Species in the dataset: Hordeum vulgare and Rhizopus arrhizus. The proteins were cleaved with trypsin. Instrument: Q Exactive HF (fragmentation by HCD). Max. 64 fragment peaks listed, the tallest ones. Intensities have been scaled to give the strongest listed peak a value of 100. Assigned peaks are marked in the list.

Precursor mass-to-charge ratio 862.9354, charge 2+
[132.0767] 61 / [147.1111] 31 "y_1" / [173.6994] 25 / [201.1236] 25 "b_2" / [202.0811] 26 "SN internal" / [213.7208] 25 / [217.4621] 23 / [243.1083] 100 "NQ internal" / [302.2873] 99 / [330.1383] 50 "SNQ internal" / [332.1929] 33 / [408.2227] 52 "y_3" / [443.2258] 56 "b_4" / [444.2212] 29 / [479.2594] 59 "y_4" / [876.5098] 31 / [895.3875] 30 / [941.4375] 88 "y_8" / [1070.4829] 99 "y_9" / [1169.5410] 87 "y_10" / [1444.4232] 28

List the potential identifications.
LSNQLVEGQNYANFK (near certain)

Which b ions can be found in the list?
b2 and b4.

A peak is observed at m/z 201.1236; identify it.
The ion observed at m/z 201.1236 is b_2. It represents the first 2 residues (LS), charge 1+.